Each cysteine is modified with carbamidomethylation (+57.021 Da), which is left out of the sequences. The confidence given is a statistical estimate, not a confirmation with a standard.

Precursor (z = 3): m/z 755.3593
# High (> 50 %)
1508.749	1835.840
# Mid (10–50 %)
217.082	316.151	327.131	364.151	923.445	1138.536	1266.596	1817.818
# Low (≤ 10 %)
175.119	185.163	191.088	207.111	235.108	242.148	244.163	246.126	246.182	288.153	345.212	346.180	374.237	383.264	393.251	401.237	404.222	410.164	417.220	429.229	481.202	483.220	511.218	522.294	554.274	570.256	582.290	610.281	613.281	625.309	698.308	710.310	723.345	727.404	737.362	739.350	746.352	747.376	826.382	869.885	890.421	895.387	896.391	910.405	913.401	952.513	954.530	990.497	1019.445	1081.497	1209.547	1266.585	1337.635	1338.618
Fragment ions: y(1)+ = 175.119 | b(2)+ = 217.082 | a(3)+ = 288.153 | b(3)+ = 316.151 | PGGD internal = 327.131 | y(4)+ = 346.180 | a(4)+ = 401.237 | y(5)+ = 417.220 | b(4)+ = 429.229 | y(6)+ = 554.274 | y(7)+ = 625.309 | y(9)+ = 739.350 | y(19)-H2O++ = 746.352 | y(10)+ = 826.382 | y(22)++ = 869.885 | y(11)+ = 923.445 | y(13)+ = 1081.497 | y(14)+ = 1138.536 | y(16)+ = 1266.596 | y(17)+ = 1337.635 | y(23)-H2O+ = 1817.818 | y(23)+ = 1835.840
Proposed sequence: TDVIPGGDTAAGAGGTPSGGAHAGGGR - 99%
Elemental formula: C91H146N32O36; Precursor error: -0.7 ppm; Backbone bonds with an ion: 16 of 26; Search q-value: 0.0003; Organism: Streptomyces rimosus; Observed mass: 2263.056 Da; Residues whose order the peaks leave open: T1-D2, G6-A10, G12-A13, G15-T16

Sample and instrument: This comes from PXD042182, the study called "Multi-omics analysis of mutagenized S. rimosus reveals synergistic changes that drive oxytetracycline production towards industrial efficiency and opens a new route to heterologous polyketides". This one is from Streptomyces rimosus subsp. rimosus. The sample: material: cells. Digest: trypsin. MS/MS acquired on Q Exactive HF. Note that fragments of known charge are reported as if singly charged.